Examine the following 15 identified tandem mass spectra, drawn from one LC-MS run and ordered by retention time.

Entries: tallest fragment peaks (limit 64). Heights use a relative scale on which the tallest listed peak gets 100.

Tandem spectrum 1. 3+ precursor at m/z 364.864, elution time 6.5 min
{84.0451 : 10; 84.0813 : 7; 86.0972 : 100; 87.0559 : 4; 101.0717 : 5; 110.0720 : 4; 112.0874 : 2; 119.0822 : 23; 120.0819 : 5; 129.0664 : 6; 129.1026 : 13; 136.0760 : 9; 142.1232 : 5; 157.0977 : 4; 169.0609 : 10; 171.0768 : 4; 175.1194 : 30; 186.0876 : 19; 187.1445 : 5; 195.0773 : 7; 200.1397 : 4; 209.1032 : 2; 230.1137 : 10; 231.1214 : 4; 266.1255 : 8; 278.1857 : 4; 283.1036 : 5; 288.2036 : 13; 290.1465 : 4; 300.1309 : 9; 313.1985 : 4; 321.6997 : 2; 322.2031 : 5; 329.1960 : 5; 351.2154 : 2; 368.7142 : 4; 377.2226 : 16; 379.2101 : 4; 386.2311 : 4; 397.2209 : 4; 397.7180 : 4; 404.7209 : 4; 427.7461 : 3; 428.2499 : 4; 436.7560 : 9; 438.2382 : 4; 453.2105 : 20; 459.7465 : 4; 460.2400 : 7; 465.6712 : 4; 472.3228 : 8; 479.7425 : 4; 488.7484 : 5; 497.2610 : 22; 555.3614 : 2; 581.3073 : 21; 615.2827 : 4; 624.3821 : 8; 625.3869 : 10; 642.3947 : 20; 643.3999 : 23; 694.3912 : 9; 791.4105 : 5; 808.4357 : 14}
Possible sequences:
1. VGQNLKYDR 0.99
Annotation:
  175.12 y1
  290.15 y2
  453.21 y3
  581.31 y4
  694.39 y5
  808.44 y6
  404.72 y6^2
  497.26 y8^2
  157.10 b2
  791.41 y6-17
  460.24 y7-17^2
  488.75 y8-17^2
  129.10 a2
  186.09 internal GQ
  300.13 internal GQN
  84.05 immonium Q-17
  84.08 immonium K-17
  86.10 immonium L/I
  87.06 immonium N
  101.07 immonium Q
  112.09 immonium R-17
  136.08 immonium Y

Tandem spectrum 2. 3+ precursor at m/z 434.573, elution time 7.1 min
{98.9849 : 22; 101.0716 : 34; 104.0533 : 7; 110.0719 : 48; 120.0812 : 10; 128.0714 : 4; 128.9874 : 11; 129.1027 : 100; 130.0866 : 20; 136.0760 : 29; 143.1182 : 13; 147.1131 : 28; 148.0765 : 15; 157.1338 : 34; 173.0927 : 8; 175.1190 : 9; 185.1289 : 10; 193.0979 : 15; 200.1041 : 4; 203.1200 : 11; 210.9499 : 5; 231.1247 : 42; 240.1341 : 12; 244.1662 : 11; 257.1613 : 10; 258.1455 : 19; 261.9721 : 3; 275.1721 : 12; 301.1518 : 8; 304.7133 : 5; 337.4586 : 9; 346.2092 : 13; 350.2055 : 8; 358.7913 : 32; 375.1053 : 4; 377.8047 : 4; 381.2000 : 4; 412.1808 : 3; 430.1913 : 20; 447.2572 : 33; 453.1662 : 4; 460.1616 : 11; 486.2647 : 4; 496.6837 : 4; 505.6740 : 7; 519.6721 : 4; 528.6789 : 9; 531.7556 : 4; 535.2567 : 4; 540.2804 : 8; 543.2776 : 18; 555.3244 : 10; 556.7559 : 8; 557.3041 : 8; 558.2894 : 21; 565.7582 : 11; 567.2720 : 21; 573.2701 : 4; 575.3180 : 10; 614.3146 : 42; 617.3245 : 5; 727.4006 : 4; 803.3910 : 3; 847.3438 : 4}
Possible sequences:
1. ALKEGDIQTAQK 0.99
Annotation:
  147.11 y1
  275.17 y2
  346.21 y3
  447.26 y4
  575.32 y5
  185.13 b2
  614.31 b6
  727.40 b7
  129.10 y1-18
  130.09 y1-17
  257.16 y2-18
  258.15 y2-17
  557.30 y5-18
  558.29 y5-17
  157.13 a2
  301.15 internal QTA
  430.19 internal KEGD
  101.07 immonium Q

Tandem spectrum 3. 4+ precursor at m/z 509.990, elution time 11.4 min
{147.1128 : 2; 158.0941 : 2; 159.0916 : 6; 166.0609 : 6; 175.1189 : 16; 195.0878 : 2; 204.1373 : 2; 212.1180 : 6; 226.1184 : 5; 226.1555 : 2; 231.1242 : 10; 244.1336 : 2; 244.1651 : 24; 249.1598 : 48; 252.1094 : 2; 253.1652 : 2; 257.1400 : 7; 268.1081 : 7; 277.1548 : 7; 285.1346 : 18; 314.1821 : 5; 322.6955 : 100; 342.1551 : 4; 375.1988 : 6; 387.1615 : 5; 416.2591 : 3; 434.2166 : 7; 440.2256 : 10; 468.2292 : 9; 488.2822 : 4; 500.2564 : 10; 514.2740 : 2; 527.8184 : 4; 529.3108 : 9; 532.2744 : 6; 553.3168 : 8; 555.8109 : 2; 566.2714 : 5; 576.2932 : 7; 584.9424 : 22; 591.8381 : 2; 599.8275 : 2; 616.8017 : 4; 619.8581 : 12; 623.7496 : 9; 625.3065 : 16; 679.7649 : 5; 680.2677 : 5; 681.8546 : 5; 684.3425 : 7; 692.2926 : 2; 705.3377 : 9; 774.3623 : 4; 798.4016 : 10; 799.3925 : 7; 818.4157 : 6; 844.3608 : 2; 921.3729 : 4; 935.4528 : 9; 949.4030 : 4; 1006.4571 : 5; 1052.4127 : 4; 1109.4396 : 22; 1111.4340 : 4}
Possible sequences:
1. FHGMYQQDDRDIRAER 0.90
Annotation:
  175.12 y1
  375.20 y3
  322.70 y5^2
  584.94 y14^3
  285.13 b2
  342.16 b3
  158.09 y1-17
  514.27 y4-17
  314.18 y5-17^2
  774.36 y12-17^2
  257.14 a2
  387.16 internal DDR

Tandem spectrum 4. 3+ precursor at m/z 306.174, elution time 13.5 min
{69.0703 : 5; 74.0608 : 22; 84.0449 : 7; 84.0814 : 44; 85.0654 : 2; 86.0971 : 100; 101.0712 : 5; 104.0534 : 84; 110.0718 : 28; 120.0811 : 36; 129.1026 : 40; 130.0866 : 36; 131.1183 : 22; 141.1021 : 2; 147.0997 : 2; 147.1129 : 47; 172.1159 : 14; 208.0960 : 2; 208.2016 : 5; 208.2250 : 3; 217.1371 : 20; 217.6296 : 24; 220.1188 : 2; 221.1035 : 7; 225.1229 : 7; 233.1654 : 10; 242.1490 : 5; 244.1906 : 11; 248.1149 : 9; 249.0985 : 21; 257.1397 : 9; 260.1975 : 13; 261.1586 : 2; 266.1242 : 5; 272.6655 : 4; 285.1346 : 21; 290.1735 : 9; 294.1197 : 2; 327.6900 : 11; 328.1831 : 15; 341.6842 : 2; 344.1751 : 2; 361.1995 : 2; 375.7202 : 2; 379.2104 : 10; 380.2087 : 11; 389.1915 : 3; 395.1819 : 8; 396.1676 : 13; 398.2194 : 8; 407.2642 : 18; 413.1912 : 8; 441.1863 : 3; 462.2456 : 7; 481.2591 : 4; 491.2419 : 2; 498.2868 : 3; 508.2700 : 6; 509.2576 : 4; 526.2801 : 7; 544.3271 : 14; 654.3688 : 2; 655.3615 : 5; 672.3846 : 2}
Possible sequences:
1. MLQHFIK 0.99
Annotation:
  147.11 y1
  74.06 y1^2
  260.20 y2
  407.26 y3
  544.33 y4
  272.67 y4^2
  672.38 y5
  129.10 y1-18
  130.09 y1-17
  655.36 y5-17
  328.18 y5-17^2
  217.14 a2
  233.17 internal FI-28
  242.15 internal LQ
  257.14 internal HF-28
  261.16 internal FI
  266.12 internal QH
  285.13 internal HF
  379.21 internal LQH
  398.22 internal HFI
  413.19 internal QHF
  526.28 internal LQHF
  84.04 immonium Q-17
  84.08 immonium K-17
  86.10 immonium L/I
  101.07 immonium Q
  104.05 immonium M
  110.07 immonium H
  120.08 immonium F

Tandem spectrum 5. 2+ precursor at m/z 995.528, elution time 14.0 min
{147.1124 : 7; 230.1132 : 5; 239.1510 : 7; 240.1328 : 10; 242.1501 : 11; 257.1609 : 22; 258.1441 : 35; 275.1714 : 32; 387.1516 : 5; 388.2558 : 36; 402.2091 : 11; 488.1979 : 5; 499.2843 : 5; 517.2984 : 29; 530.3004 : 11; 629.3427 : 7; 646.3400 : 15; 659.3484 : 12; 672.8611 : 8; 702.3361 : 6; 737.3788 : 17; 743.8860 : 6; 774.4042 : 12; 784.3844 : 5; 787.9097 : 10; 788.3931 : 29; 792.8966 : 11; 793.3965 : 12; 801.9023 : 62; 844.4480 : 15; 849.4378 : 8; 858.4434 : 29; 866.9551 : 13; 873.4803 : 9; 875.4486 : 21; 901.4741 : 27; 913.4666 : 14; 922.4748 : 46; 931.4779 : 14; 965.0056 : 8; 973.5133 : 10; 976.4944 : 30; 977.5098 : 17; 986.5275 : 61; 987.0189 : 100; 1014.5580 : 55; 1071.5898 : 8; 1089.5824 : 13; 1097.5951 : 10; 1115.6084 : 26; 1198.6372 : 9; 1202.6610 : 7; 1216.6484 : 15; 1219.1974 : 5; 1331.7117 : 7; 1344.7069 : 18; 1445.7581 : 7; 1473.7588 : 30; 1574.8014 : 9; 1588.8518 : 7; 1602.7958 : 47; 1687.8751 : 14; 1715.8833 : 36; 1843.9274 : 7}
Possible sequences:
1. SGTRKEELLTTQEELQK 0.99
Annotation:
  147.11 y1
  275.17 y2
  388.26 y3
  517.30 y4
  646.34 y5
  774.40 y6
  875.45 y7
  976.49 y8
  1089.58 y9
  1202.66 y10
  1331.71 y11
  1588.85 y13
  402.21 b4
  530.30 b5
  659.35 b6
  788.39 b7
  901.47 b8
  1014.56 b9
  1115.61 b10
  1216.65 b11
  1344.71 b12
  672.86 b12^2
  1473.76 b13
  737.38 b13^2
  1602.80 b14
  801.90 b14^2
  1715.88 b15
  858.44 b15^2
  1843.93 b16
  922.47 b16^2
  257.16 y2-18
  258.14 y2-17
  499.28 y4-18
  1097.60 b10-18
  1198.64 b11-18
  792.90 b14-18^2
  793.40 b14-17^2
  849.44 b15-18^2
  913.47 b16-18^2
  873.48 a8
  1445.76 a13
  1574.80 a14
  986.53 precursor-18^2
  987.02 precursor-17^2
  230.11 internal TQ
  242.15 internal LQ
  387.15 internal QEE
  488.20 internal TQEE

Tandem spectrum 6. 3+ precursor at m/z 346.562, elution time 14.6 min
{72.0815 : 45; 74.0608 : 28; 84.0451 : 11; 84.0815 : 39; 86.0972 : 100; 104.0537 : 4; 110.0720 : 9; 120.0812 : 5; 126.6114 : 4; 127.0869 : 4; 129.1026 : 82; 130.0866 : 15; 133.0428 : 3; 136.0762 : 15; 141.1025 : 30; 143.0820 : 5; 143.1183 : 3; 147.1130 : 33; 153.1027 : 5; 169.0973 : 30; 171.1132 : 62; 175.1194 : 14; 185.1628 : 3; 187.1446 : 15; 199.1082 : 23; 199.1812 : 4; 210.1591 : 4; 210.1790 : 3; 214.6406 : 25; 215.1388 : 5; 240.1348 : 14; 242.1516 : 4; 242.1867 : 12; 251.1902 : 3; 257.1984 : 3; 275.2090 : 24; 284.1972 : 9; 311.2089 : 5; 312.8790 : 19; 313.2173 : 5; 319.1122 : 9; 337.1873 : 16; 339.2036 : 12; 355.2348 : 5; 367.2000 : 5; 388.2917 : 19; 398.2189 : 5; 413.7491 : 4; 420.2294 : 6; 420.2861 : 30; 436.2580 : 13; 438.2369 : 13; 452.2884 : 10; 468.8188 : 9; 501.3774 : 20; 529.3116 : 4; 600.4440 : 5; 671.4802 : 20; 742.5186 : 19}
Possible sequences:
1. TPPAAVLLKK 0.99
Annotation:
  147.11 y1
  74.06 y1^2
  275.21 y2
  388.29 y3
  501.38 y4
  251.19 y4^2
  600.44 y5
  671.48 y6
  742.52 y7
  420.29 y8^2
  468.82 y9^2
  312.88 y9^3
  199.11 b2
  367.20 b4
  438.24 b5
  129.10 y1-18
  130.09 y1-17
  257.20 y2-18
  420.23 b5-18
  171.11 a2
  339.20 a4
  141.10 internal PA-28
  143.08 internal AA
  169.10 internal PA
  240.13 internal PAA
  242.15 internal AAV
  242.19 internal LK
  284.20 internal AVL
  337.19 internal PPAA
  355.23 internal AAVL
  436.26 internal PPAAV
  452.29 internal PAAVL
  72.08 immonium V
  84.08 immonium K-17
  86.10 immonium L/I

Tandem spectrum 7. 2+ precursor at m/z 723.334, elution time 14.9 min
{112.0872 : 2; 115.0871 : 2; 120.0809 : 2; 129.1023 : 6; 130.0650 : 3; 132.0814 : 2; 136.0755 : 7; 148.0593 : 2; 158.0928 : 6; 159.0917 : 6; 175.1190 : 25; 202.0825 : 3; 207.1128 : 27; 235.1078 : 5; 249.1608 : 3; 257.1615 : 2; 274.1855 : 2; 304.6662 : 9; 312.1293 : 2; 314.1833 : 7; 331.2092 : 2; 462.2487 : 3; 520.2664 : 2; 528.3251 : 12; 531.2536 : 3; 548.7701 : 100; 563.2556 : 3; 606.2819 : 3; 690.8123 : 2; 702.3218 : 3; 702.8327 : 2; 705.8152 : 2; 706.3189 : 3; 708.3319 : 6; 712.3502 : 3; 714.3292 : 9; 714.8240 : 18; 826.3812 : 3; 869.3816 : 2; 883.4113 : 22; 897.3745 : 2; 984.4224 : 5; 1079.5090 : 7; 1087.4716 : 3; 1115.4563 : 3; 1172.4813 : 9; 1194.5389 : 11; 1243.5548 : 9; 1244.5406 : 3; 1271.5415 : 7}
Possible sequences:
1. SFDGRGNYSMGVR 0.99
Annotation:
  175.12 y1
  274.19 y2
  331.21 y3
  462.25 y4
  712.35 y6
  826.38 y7
  883.41 y8
  520.27 y9^2
  548.77 y10^2
  606.28 y11^2
  235.11 b2
  563.26 b5
  897.37 b8
  984.42 b9
  1115.46 b10
  1172.48 b11
  1271.54 b12
  158.09 y1-17
  257.16 y2-17
  314.18 y3-17
  1079.51 y10-17
  1194.54 y11-17
  207.11 a2
  1243.55 a12
  714.33 precursor-18^2
  714.82 precursor-17^2
  112.09 immonium R-17
  120.08 immonium F
  136.08 immonium Y

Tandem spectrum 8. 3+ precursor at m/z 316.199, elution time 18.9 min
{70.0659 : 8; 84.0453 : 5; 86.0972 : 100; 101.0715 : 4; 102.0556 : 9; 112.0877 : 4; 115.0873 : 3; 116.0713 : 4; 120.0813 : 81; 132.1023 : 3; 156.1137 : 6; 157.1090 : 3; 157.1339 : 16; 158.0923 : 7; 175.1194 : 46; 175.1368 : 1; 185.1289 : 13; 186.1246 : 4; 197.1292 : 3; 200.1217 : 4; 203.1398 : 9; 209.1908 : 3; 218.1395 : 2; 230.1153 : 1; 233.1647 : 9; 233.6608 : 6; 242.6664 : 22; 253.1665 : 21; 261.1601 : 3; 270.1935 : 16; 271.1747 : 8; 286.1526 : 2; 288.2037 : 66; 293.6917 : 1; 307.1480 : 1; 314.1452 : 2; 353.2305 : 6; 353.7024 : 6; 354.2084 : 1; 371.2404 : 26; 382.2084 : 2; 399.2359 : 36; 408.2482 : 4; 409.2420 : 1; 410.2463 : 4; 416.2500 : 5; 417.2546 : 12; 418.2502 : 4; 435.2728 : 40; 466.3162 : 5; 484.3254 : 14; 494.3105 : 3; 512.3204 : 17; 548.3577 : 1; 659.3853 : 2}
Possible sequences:
1. LRELFLR 0.99
Annotation:
  175.12 y1
  288.20 y2
  435.27 y3
  218.14 y3^2
  548.36 y4
  417.25 y6^2
  270.19 b2
  399.24 b3
  200.12 b3^2
  512.32 b4
  659.39 b5
  157.11 y1-18
  158.09 y1-17
  271.17 y2-17
  418.25 y3-17
  408.25 y6-18^2
  253.17 b2-17
  382.21 b3-17
  494.31 b4-18
  371.24 a3
  484.33 a4
  233.16 internal LF-28
  261.16 internal LF
  286.15 internal RE
  84.05 immonium E-18
  86.10 immonium L/I
  102.06 immonium E
  112.09 immonium R-17
  120.08 immonium F

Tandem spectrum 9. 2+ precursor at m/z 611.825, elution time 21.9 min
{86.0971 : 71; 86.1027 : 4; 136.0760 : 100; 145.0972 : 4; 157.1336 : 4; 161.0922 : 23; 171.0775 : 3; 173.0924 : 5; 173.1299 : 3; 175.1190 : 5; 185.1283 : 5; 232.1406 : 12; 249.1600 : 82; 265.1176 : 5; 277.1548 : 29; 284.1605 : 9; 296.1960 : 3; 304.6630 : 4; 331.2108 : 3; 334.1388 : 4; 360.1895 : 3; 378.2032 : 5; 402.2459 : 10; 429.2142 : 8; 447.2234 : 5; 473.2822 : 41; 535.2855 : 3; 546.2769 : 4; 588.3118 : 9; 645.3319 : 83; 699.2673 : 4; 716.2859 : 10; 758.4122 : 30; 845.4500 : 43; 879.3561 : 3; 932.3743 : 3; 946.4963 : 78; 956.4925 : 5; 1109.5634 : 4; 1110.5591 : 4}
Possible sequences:
1. LYTSLGDAAVGR 0.99
Annotation:
  175.12 y1
  232.14 y2
  331.21 y3
  402.25 y4
  473.28 y5
  588.31 y6
  645.33 y7
  758.41 y8
  845.45 y9
  946.50 y10
  1109.56 y11
  277.15 b2
  378.20 b3
  546.28 y11-18^2
  360.19 b3-18
  447.22 b4-18
  249.16 a2
  265.12 internal YT
  86.10 immonium L/I
  136.08 immonium Y
  1110.56 y11 13C

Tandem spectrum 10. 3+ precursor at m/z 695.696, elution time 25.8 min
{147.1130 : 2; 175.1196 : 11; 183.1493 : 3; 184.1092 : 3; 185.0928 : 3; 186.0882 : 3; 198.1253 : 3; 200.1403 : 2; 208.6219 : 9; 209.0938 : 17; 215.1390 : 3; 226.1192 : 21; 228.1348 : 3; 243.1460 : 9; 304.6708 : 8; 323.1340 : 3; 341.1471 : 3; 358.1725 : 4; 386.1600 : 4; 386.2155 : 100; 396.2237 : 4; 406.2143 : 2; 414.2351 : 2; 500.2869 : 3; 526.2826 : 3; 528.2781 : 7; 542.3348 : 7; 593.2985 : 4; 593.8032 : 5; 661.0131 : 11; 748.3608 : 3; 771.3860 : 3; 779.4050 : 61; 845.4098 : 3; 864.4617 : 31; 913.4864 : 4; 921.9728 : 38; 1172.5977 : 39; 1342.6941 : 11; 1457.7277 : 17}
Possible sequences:
1. NKDGIPAVVERLEYDPNR 0.90
Annotation:
  175.12 y1
  386.22 y3
  779.41 y13^2
  864.46 y15^2
  921.97 y16^2
  243.15 b2
  358.17 b3
  528.28 b5
  226.12 b2-17
  341.15 b3-17
  500.29 a5
  414.24 internal KDGI

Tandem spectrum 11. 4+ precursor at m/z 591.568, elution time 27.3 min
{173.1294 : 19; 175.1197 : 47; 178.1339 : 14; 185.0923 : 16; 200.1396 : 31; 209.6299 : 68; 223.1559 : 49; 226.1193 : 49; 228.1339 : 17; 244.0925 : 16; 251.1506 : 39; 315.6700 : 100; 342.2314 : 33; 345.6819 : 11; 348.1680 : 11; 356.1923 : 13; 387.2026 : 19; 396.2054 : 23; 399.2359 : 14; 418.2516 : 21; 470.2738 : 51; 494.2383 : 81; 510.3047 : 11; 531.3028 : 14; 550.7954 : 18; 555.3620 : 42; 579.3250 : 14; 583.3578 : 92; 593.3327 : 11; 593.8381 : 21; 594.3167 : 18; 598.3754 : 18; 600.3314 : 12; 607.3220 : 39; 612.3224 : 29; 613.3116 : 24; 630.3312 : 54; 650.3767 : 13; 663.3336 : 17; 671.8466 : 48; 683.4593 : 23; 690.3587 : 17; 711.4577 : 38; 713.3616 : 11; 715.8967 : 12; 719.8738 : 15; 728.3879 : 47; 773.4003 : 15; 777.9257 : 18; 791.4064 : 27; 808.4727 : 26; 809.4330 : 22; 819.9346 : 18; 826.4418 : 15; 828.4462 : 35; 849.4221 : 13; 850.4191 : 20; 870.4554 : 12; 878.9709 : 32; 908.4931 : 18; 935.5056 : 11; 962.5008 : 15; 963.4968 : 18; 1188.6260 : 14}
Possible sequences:
1. HIDQITTVLNQLKNDPDSRR 0.99
Annotation:
  175.12 y1
  418.25 y3
  209.63 y3^2
  630.33 y5
  315.67 y5^2
  550.80 y9^2
  671.85 y11^2
  728.39 y12^2
  777.93 y13^2
  828.45 y14^2
  878.97 y15^2
  935.51 y16^2
  251.15 b2
  494.24 b4
  607.32 b5
  908.49 b8
  612.32 y5-18
  613.31 y5-17
  663.33 y11-17^2
  719.87 y12-17^2
  819.93 y14-17^2
  870.46 y15-17^2
  348.17 b3-18
  690.36 b6-18
  345.68 b6-18^2
  791.41 b7-18
  396.21 b7-18^2
  223.16 a2
  579.33 a5
  200.14 internal LN-28
  228.13 internal LN
  244.09 internal DQ
  356.19 internal LNQ

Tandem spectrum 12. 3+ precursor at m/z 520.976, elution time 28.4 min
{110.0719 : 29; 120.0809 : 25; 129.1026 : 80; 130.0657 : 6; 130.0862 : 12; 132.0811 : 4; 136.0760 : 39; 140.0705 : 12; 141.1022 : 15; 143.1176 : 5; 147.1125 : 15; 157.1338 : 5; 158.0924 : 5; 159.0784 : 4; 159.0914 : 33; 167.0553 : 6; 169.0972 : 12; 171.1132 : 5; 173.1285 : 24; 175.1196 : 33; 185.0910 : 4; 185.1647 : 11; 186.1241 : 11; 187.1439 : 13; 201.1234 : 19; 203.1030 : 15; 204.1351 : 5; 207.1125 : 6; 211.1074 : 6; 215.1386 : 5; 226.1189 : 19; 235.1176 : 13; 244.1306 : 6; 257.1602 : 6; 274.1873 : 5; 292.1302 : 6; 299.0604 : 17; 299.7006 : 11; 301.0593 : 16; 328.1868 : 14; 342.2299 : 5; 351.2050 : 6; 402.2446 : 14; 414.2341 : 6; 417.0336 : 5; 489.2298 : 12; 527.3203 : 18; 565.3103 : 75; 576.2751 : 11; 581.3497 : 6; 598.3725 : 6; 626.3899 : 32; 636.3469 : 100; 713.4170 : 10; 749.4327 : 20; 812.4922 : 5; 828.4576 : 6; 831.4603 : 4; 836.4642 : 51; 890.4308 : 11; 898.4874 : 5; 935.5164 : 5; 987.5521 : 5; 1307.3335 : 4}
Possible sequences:
1. VAKDLVVSLAYQVR 0.99
Annotation:
  175.12 y1
  274.19 y2
  402.24 y3
  565.31 y4
  636.35 y5
  749.43 y6
  836.46 y7
  171.11 b2
  414.23 b4
  527.32 b5
  626.39 b6
  812.49 b8
  158.09 y1-17
  257.16 y2-17
  141.10 b3-18^2
  143.12 a2
  173.13 internal SL-28
  201.12 internal SL
  244.13 internal KD
  292.13 internal YQ
  328.19 internal DLV
  136.08 immonium Y

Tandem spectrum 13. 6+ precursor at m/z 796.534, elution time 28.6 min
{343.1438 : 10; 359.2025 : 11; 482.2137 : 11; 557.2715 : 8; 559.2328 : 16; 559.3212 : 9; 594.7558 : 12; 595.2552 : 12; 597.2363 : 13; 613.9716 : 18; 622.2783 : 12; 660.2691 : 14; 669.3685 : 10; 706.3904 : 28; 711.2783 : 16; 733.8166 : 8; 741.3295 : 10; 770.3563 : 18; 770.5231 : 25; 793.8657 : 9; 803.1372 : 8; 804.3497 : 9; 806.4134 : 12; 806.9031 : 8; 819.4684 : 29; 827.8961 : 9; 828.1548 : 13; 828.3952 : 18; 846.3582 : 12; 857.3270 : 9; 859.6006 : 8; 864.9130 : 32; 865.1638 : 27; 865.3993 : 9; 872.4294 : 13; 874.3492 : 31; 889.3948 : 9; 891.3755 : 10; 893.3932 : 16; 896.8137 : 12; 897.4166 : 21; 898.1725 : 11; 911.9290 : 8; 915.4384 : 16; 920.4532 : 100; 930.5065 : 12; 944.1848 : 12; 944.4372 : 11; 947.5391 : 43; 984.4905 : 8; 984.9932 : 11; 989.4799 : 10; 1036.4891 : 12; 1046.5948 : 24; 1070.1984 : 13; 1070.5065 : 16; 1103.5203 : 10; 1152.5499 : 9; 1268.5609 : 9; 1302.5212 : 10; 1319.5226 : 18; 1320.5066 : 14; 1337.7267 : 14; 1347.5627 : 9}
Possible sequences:
1. TGHWDNYKDAMFTTSSENREYC[Carbamidomethyl]IKPMNC[Carbamidomethyl]PGHVQIFNQGLK 0.90
Annotation:
  559.32 y5
  706.39 y6
  819.47 y7
  947.54 y8
  1046.59 y9
  1337.73 y12
  669.37 y12^2
  806.41 y14^2
  920.45 y16^2
  613.97 y16^3
  984.49 y17^2
  1103.52 y28^3
  1152.55 y29^3
  482.21 b4
  597.24 b5
  711.28 b6
  874.35 b7
  559.23 b9^2
  594.76 b10^2
  1319.52 b11
  660.27 b11^2
  733.82 b12^2
  1347.56 b22^2
  930.51 y8-17
  911.93 y16-17^2
  857.33 b7-17
  1302.52 b11-17
  343.14 internal PMN
  595.26 b10^2 13C
  984.99 y17^2 13C

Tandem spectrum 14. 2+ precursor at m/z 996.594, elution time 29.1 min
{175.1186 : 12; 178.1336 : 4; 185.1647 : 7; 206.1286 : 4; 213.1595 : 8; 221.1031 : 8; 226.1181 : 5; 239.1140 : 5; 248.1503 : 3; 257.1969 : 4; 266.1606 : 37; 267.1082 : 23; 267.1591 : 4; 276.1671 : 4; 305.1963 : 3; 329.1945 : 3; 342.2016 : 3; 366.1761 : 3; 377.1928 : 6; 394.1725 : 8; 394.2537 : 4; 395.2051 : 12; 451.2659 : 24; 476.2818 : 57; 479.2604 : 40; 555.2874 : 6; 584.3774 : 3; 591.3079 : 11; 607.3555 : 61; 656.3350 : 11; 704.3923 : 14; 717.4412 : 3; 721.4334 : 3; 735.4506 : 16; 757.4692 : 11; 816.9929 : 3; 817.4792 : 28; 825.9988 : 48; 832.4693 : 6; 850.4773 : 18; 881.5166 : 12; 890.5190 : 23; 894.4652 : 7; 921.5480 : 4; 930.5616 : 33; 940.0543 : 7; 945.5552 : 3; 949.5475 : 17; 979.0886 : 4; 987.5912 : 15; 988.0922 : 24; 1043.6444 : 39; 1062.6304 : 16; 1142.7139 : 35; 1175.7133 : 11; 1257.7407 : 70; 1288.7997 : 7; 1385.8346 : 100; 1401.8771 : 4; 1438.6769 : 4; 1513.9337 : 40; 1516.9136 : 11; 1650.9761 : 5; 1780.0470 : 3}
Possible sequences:
1. LVEHKKDVIILLDSITR 0.99
Annotation:
  175.12 y1
  276.17 y2
  476.28 y4
  591.31 y5
  704.39 y6
  817.48 y7
  930.56 y8
  1043.64 y9
  1142.71 y10
  1257.74 y11
  1385.83 y12
  1513.93 y13
  757.47 y13^2
  1650.98 y14
  826.00 y14^2
  890.52 y15^2
  940.05 y16^2
  213.16 b2
  342.20 b3
  479.26 b4
  607.36 b5
  735.45 b6
  850.48 b7
  949.55 b8
  1062.63 b9
  1175.71 b10
  1288.80 b11
  1401.88 b12
  1516.91 b13
  816.99 y14-18^2
  881.52 y15-18^2
  717.44 b6-18
  832.47 b7-18
  185.16 a2
  451.27 a4
  921.55 a8
  987.59 precursor-18^2
  239.11 internal EH-28
  257.20 internal KK
  266.16 internal HK
  267.11 internal EH
  366.18 internal VEH
  377.19 internal EHK-18
  394.25 internal HKK
  395.21 internal EHK
  988.09 precursor-18^2 13C

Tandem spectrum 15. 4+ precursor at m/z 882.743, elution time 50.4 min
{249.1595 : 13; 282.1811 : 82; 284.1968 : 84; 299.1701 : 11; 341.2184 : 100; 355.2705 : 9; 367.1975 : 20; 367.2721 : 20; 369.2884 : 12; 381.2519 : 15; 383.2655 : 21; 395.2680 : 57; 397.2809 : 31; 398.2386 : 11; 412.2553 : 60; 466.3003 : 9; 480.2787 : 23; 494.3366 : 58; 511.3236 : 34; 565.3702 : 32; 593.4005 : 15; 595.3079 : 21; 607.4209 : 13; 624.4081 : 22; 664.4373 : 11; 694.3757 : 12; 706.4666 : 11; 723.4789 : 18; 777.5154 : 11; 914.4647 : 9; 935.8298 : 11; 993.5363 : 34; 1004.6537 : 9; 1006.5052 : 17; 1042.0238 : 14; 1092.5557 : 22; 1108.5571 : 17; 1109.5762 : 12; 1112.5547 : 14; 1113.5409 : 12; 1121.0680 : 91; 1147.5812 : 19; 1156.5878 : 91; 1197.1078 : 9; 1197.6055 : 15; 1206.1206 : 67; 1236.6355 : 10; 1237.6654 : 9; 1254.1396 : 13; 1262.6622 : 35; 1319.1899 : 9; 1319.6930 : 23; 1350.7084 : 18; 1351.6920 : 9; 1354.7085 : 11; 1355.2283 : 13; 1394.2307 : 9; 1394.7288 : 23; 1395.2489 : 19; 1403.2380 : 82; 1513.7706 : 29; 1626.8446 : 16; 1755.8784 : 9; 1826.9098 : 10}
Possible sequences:
1. NILAVIVPALLVAGTANAAEIYNKDGNKVDLYGK 0.99
Annotation:
  367.20 y3
  480.28 y4
  595.31 y5
  694.38 y6
  993.54 y9
  1108.56 y10
  1236.64 y11
  1350.71 y12
  1513.77 y13
  1626.84 y14
  1755.88 y15
  1826.91 y16
  1006.51 y18^2
  1042.02 y19^2
  1092.56 y20^2
  1121.07 y21^2
  1156.59 y22^2
  1206.12 y23^2
  1262.66 y24^2
  1319.19 y25^2
  1354.71 y26^2
  1403.24 y27^2
  935.83 y27^3
  341.22 b3
  412.26 b4
  511.32 b5
  624.41 b6
  723.48 b7
  1004.65 b10
  1112.55 y21-17^2
  1147.58 y22-18^2
  1197.11 y23-18^2
  1197.61 y23-17^2
  1254.14 y24-17^2
  1394.23 y27-18^2
  1394.73 y27-17^2
  282.18 internal PAL
  284.20 internal LAV
  381.25 internal IVPA
  383.27 internal AVIV
  395.27 internal PALL
  397.28 internal ILAV
  494.34 internal PALLV
  565.37 internal PALLVA
  1319.69 y25^2 13C

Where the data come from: Enzymatic digestion was performed using trypsin. Instrument: Q Exactive (fragmentation by HCD).